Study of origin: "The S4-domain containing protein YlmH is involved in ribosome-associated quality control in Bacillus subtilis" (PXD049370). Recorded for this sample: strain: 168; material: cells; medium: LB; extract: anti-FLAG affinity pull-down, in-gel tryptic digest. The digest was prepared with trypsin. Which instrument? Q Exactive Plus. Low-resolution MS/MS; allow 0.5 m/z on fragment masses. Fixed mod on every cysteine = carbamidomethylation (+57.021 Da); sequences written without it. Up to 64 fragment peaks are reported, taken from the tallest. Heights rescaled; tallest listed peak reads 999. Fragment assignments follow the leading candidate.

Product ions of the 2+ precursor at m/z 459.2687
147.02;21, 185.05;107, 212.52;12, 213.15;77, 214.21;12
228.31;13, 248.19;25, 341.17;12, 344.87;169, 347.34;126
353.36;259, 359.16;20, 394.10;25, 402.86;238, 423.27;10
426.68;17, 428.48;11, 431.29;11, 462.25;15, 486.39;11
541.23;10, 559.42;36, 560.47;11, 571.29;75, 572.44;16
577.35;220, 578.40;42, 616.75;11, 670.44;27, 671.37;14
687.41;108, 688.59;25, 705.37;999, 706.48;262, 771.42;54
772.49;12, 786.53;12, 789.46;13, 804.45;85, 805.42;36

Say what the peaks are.
147.02: y(1), 185.05: a(2), 213.15: b(2), 248.19: y(2), 347.34: y(3), 353.36: y(6)(2+), 402.86: y(7)(2+), 559.42: y(5)-H2O, 560.47: y(5)-H2O 13C, 571.29: b(5), 572.44: b(5) 13C, 577.35: y(5), 578.40: y(5) 13C, 670.44: b(6), 671.37: b(6) 13C, 687.41: y(6)-H2O, 688.59: y(6)-H2O 13C, 705.37: y(6), 706.48: y(6) 13C, 771.42: b(7), 772.49: b(7) 13C, 804.45: y(7), 805.42: y(7) 13C

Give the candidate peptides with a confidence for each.
1. IVKDDVTK: almost certain, 99%